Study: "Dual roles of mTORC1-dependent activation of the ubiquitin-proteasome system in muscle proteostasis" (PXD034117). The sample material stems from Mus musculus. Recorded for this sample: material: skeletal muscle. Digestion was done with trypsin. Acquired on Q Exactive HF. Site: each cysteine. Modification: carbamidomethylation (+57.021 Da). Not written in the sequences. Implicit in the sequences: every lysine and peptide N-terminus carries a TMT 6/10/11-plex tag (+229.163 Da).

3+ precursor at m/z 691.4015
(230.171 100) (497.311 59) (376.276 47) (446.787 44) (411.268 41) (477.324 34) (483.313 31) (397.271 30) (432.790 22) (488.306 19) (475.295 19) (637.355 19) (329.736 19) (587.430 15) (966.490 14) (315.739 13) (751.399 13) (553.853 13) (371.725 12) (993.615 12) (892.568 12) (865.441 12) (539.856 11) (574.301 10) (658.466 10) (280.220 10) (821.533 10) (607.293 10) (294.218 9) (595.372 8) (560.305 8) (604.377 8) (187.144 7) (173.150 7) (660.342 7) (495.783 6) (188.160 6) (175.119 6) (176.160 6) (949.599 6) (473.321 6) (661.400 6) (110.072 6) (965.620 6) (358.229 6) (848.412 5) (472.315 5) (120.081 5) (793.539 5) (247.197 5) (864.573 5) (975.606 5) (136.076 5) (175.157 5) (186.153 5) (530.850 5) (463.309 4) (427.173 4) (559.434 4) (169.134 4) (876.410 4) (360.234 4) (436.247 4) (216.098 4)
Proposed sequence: KAYATITNNCTK
Reliability: very high, 99%
Close rivals: none found
PTMs: only the fixed ones; Monoisotopic mass: 2071.1704 Da; Cleavages seen: 11 of 11; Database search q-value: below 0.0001; Species: Mus musculus; Neutral mass: 2071.183 Da
Peaks accounted for: 230.171 intact tag; 497.311 b5(2+); 376.276 y1; 446.787 b4(2+); 411.268 b3(2+); 477.324 y2; 488.306 b5-18(2+); 637.355 y3; 329.736 b2(2+); 587.430 b1; 966.490 y6; 751.399 y4; 553.853 b6(2+); 993.615 b5; 892.568 b4; 865.441 y5; 658.466 b2; 821.533 b3; 294.218 b1(2+); 595.372 b7-18(2+); 604.377 b7(2+); 661.400 b8(2+); 965.620 a5; 848.412 y5-17; 793.539 a3; 864.573 a4; 975.606 b5-18; 136.076 imm Y; 559.434 a1; 216.098 int. TN